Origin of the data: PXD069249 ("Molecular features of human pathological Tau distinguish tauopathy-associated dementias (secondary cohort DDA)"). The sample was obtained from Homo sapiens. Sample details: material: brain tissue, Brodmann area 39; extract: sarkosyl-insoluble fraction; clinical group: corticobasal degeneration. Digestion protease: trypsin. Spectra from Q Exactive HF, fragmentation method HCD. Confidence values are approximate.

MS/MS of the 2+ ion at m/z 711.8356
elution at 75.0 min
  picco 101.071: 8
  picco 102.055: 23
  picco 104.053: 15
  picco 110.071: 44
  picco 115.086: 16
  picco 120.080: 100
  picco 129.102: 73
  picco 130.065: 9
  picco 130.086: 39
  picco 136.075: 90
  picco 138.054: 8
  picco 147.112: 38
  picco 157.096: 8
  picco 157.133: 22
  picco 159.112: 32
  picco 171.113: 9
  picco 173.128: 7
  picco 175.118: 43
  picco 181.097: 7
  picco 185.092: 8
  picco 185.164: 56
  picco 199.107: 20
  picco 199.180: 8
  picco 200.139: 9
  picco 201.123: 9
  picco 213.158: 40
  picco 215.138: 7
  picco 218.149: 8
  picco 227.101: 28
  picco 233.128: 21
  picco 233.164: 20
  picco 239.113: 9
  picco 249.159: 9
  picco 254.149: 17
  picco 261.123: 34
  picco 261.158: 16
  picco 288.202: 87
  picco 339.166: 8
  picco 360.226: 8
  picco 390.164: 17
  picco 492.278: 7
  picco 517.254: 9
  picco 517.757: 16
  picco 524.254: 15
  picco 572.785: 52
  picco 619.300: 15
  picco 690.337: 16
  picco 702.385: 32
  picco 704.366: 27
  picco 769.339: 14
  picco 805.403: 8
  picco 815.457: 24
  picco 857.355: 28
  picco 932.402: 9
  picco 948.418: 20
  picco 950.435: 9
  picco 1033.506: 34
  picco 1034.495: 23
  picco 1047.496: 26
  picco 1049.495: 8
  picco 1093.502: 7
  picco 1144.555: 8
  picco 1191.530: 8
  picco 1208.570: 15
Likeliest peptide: YPEPMTPDTMIK (prob. 99%)
Modified residues: none | Elemental formula: C63H99N13O20S2 | Calculated monoisotopic mass: 1421.6571 Da | Mass error: -0.3 ppm | Intensity explained: 30% | Cleavages seen: 6 of 11 | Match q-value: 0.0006
Assignments: imm(E) (102.055) | imm(M) (104.053) | y1-H2O+ (129.102) | y1-NH3+ (130.086) | imm(Y) (136.075) | y1+ (147.112) | a2+ (233.128) | b2+ (261.123) | b3+ (390.164) | y4+ (492.278) | y9++ (517.254) | y6+ (704.366) | y7+ (805.403) | y9+ (1033.506) | y10-H2O+ (1144.555)